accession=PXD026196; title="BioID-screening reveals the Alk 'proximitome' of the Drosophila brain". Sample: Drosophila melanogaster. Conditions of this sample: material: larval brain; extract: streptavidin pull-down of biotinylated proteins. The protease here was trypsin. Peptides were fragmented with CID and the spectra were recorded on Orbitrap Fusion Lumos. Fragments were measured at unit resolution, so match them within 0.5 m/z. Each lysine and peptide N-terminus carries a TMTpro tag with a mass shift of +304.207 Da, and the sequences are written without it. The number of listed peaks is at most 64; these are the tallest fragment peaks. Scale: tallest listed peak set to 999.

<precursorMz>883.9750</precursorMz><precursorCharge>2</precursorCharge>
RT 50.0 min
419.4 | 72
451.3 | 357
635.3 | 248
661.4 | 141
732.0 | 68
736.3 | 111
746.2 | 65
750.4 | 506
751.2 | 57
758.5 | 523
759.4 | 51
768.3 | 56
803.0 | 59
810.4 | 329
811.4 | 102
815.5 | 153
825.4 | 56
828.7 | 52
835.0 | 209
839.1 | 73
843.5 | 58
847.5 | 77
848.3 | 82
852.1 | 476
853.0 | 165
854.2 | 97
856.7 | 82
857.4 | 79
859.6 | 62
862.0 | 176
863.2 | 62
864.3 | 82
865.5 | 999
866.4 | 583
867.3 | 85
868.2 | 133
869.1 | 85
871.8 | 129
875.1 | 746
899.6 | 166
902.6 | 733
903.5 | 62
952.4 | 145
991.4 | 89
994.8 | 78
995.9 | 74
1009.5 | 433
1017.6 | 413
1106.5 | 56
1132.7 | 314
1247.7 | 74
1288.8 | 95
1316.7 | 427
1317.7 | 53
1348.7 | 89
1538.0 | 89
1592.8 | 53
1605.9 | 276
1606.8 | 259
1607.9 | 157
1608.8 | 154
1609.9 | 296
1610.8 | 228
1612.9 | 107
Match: NTDDDSGPPIK
Confidence: high, 99%
Modifications: only the fixed ones | Monoisotopic mass: 1765.9343 Da | Precursor error: +0.6 ppm | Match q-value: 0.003 | Source protein: DNA topoisomerase 2 (Top2, P15348) | Taxon: Drosophila melanogaster | Precursor neutral mass: 1765.935 Da
Fragment matches: 865.5 (b5); 875.1 (prec-H2O++); 902.6 (y6); 866.4 (b5 M+1); 758.5 (y4); 750.4 (b4); 1009.5 (b7); 1316.7 (b10); 1017.6 (y7); 451.3 (y1); 1132.7 (y8); 635.3 (b3); 815.5 (y5); 952.4 (b6); 661.4 (y3); 1348.7 (y10); 991.4 (b7-H2O); 847.5 (b5-H2O); 1247.7 (y9); 419.4 (b1); 903.5 (y6 M+1); 1106.5 (b8); 1317.7 (b10 M+1); 759.4 (y4 M+1)